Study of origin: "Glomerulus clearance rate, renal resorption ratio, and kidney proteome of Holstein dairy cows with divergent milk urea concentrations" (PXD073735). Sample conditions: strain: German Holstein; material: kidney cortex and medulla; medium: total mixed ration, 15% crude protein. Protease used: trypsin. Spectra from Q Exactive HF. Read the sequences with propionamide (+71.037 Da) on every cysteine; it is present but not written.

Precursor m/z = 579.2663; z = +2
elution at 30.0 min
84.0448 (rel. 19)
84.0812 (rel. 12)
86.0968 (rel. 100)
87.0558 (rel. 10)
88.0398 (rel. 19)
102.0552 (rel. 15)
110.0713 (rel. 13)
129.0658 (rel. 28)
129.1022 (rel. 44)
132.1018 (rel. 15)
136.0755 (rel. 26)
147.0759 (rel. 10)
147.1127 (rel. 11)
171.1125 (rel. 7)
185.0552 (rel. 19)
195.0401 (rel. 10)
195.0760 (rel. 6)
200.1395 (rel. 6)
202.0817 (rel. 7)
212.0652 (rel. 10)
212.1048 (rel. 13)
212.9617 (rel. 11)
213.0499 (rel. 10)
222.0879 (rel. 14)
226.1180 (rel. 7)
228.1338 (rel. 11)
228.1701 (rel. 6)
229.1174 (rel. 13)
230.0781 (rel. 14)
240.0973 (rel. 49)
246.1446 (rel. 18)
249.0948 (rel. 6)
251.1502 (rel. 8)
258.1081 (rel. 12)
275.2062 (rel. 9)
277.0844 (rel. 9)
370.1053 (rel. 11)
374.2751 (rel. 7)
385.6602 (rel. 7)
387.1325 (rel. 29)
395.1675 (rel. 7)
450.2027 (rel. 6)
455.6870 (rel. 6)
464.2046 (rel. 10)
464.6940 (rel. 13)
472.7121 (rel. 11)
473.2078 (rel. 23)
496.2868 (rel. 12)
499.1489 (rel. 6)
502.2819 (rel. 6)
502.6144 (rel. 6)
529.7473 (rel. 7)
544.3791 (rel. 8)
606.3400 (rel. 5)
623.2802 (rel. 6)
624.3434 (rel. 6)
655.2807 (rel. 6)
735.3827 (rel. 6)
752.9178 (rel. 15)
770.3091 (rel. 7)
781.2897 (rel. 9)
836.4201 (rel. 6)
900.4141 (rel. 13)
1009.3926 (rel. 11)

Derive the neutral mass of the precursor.
Evaluating 2 × (m/z − 1.00728) gives 1156.518 Da.

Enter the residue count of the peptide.
The peptide has 9 residues.

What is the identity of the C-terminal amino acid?
L/I, leucine or isoleucine.

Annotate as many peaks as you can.
y1: 132.1018
y2: 246.1446
y4: 496.2868
y5: 624.3434
b2: 258.1081
y2-H2O: 228.1338
y2-NH3: 229.1174
y6-H2O: 735.3827
y7-CH4SO: 836.4201
b2-H2O: 240.0973
b3-H2O: 387.1325
b6-H2O: 781.2897
a1: 102.0552
internal EQH: 395.1675
imm. E-H2O: 84.0448
imm. L/I: 86.0968
imm. N: 87.0558
imm. H: 110.0713

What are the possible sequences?
EQM(ox)EQHLNL (99%)

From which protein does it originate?
Medium-chain acyl-CoA ligase ACSF2, mitochondrial (ACSF2, Q17QJ1), residues 607 to 615.

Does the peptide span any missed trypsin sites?
None.

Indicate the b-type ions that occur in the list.
b2.